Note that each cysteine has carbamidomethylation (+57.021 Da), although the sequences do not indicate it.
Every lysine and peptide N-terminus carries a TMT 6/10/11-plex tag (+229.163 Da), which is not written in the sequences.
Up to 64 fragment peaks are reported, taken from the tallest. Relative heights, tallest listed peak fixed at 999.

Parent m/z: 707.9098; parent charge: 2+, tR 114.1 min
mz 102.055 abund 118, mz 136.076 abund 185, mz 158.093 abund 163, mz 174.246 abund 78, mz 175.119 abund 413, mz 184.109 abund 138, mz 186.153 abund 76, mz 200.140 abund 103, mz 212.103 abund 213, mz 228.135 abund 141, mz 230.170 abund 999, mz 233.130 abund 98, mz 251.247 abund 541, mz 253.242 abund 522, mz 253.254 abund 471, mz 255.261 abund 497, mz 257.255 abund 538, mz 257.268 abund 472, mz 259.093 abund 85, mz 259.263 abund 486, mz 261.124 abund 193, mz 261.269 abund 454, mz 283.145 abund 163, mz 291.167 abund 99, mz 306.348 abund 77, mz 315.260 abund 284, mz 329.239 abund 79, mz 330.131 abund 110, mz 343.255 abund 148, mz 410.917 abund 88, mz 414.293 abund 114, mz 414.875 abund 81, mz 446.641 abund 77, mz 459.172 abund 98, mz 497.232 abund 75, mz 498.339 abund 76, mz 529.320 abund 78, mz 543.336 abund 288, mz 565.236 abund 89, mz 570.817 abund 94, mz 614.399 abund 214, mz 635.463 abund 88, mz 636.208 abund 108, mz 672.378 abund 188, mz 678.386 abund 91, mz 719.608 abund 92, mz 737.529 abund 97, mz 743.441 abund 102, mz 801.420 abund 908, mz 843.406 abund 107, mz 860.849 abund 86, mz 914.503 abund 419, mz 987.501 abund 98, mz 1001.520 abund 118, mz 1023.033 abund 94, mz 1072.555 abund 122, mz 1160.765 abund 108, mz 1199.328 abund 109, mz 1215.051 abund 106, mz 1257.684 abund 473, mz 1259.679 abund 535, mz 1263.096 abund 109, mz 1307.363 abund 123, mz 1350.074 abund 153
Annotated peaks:
m/z 175.119: y1+ +R
m/z 614.399: y5+
m/z 743.441: y6+ +E
m/z 1001.520: y8+ +EE
m/z 1072.555: y9+ +A
m/z 343.255: b1+ +L
m/z 414.293: b2+ +A
m/z 543.336: b3+ +E
m/z 672.378: b4+ +E
m/z 801.420: b5+ +E
m/z 914.503: b6+ +L
m/z 158.093: y1-NH3+
m/z 315.260: a1+
m/z 330.131: AEE internal
m/z 459.172: AEEE internal
m/z 102.055: imm(E)
m/z 230.170: whole tag
Peptide: LAEEELVQVR (near certain, 99%)
Elemental formula: C59[13C]4H108N15[15N]O20
Mass error: +1.4 ppm
Matched intensity: 35%
Cleavages seen: 7 of 9
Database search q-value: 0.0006
Observed mass: 1413.805 Da

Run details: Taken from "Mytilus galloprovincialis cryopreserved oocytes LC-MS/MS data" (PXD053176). Sample: Mytilus galloprovincialis. Experimental condition: material: oocytes; multiplexed conditions: seawater control, DMSO 1.5 M, ethylene glycol 1.5 M, each cryoprotectant with flash freezing or monitored slow freezing; fraction: 2. Digested with trypsin. Spectra were acquired on LTQ Orbitrap Elite.